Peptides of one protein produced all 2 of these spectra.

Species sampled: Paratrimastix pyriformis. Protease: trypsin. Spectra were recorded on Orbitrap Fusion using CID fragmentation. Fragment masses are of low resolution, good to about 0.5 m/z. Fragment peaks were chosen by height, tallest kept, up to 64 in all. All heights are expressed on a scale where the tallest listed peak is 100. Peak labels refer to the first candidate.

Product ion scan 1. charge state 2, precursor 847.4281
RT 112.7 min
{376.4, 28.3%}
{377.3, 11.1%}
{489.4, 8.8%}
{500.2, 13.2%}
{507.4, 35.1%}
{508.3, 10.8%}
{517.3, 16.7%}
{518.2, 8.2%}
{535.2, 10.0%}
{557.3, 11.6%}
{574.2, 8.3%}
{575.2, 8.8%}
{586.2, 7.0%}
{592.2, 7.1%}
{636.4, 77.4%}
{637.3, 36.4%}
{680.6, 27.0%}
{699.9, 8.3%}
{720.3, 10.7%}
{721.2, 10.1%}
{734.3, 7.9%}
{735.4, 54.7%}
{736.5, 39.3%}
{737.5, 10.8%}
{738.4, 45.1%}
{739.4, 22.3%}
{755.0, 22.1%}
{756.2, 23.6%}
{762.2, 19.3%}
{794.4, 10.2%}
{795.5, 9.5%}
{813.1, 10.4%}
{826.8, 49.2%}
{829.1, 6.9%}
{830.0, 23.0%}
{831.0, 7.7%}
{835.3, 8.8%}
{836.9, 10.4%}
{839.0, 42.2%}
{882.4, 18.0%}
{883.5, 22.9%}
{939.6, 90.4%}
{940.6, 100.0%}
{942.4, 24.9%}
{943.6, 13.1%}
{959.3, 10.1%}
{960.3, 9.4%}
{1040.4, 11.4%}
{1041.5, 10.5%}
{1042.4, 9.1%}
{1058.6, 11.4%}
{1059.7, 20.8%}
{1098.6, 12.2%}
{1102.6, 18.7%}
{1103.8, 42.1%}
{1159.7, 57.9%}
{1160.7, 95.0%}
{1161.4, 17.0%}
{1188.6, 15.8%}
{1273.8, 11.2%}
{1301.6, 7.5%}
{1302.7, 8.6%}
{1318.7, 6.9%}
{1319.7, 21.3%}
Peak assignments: y1 +K[TMT6plex] (376.4) | y2 +M (507.4) | y3 +E (636.4) | y4 +V (735.4) | y6 +GF (939.6) | y7 +Y (1102.6) | y8 +G (1159.7) | y10²⁺ +SL (680.6) | b5 (535.2) | b6 +G (592.2) | b10 (1058.6) | b12 +EM (1318.7) | y2-H2O (489.4) | b5-H2O (517.3) | b6-NH3 (575.2) | b8-H2O (794.4) | b9-NH3 (942.4) | b12-NH3 (1301.6) | y2+i (508.3) | y3+i (637.3) | b9-NH3+i (943.6)
Peptide: GNYSLGYGFVEMK[TMT6plex] (99%)

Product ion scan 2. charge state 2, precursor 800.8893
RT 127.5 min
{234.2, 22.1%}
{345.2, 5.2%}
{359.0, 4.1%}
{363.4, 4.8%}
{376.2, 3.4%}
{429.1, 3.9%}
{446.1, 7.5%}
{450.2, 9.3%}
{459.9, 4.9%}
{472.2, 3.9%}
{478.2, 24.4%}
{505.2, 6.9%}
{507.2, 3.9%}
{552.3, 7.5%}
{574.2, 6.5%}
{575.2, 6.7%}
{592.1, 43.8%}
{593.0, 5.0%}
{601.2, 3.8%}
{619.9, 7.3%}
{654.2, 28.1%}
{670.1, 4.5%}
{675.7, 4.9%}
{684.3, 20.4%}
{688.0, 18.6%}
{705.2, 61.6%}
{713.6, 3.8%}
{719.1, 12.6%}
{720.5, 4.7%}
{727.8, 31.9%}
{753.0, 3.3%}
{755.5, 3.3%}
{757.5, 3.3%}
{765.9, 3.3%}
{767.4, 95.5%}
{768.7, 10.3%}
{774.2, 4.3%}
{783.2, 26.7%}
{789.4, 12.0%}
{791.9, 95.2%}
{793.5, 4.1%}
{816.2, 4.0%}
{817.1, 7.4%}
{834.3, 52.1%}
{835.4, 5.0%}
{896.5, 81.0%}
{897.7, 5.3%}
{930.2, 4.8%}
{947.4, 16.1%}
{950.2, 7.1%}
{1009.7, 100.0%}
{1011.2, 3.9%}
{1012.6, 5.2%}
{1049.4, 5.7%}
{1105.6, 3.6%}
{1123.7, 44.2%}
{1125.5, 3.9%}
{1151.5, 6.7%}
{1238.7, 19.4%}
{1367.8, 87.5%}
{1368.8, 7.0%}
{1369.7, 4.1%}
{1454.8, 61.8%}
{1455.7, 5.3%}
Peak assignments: y2 +SQ (234.2) | y4 +DE (478.2) | y5 +N (592.1) | y6 +L (705.2) | y7 +E (834.3) | y8 +I (947.4) | y10 +GF (1151.5) | b2 +[TMT6plex]-GY (450.2) | b3 +G (507.2) | b4 +F (654.2) | b5 +I (767.4) | b6 +E (896.5) | b7 +L (1009.7) | b8 +N (1123.7) | b9 +D (1238.7) | b10 +E (1367.8) | b11 +S (1454.8) | y3-H2O (345.2) | y5-H2O (574.2) | y5-NH3 (575.2) | b8-H2O (1105.6) | prec-H2O²⁺ (791.9) | y5+i (593.0) | y7+i (835.4) | b10+i (1368.8) | b11+i (1455.7)
Peptide: [TMT6plex]-GYGFIELNDESQ (99%)

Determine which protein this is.
Glycine-rich RNA binding protein (PAPYR_9071, A0ABQ8U990).

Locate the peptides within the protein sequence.
GNYSLGYGFVEMK (321-333), GYGFIELNDESQ (491-502).

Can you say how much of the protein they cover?
25 of 547 residues covered (5%).